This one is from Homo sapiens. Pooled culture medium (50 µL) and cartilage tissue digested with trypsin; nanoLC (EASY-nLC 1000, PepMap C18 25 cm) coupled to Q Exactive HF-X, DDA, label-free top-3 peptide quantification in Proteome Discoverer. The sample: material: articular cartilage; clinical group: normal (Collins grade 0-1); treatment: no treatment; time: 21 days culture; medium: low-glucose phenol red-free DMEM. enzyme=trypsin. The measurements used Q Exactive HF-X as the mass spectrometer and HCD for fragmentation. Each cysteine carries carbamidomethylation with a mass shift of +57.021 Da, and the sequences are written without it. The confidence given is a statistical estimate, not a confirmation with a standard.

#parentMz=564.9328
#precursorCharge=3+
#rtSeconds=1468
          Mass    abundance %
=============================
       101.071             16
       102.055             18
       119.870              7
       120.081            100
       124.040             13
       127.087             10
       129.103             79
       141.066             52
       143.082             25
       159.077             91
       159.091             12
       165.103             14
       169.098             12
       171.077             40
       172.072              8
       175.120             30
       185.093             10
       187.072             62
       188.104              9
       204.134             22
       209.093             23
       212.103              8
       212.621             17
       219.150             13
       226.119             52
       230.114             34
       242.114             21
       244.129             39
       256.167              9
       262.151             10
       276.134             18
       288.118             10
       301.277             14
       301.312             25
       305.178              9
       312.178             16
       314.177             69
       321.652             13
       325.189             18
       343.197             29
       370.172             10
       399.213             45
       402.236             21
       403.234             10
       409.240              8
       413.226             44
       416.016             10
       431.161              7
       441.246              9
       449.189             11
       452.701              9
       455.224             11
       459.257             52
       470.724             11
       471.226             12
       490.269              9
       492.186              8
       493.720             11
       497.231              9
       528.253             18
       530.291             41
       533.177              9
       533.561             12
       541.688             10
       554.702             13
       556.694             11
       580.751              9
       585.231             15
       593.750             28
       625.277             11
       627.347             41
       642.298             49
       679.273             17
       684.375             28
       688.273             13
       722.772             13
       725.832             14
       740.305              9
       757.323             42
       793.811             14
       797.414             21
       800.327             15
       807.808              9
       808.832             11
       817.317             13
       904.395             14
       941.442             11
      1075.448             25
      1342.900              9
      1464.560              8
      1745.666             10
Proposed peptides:
- DKVFQGNFDNDTHR	99%
Modified residues: none
Monoisotopic mass: 1691.7652 Da
Error: +6.7 ppm
Explained intensity: 29%
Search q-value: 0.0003
Measured neutral mass: 1691.777 Da
Matched peaks: Q immonium 101.071; F immonium 120.081; y1 175.120; b2-H2O 226.119; b2 244.129; y2 312.178; y5²⁺ 321.652; b3-H2O 325.189; b3 343.197; y3 413.226; y7²⁺ 452.701; b4 490.269; y4 528.253; y10-NH3²⁺ 593.750; y5-NH3 625.277; y5 642.298; y6-NH3 740.305; y6 757.323; y7 904.395; y9 1075.448